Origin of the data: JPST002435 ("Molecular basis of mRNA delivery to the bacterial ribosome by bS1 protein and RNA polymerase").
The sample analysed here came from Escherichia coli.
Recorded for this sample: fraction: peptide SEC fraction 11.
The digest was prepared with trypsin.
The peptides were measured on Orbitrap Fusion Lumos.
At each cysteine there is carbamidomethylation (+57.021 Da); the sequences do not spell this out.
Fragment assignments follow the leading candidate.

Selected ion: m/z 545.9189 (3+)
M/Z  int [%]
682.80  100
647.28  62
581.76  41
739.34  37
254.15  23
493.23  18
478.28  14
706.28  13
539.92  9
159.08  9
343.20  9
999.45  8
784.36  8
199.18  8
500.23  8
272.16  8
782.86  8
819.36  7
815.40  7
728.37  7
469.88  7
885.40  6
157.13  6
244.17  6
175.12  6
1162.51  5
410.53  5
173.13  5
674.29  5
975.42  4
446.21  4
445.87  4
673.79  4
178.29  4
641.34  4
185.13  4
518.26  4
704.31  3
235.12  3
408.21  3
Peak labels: internal LA-CO (157.13); b2 (159.08); y1 (175.12); internal LA (185.13); a3 (244.17); b3-H2O (254.15); b3 (272.16); b4 (343.20); y12+++ (493.23); y8++ (500.23); y4 (518.26); prec-H2O+++ (539.92); y9++ (581.76); y10++ (647.28); y11-NH3++ (674.29); y11++ (682.80); y12++ (739.34); y13++ (782.86); y6 (784.36); y7 (885.40); y8 (999.45); y9 (1162.51)
Putative peptide: ASLAMYNTHEEVDR
Probability: 99%
Also possible: n/a
Chemical formula: C68H106N20O25S | Theoretical neutral mass: 1634.7359 Da | Precursor mass error: -0.6 ppm | Bonds covered: 10 of 13 | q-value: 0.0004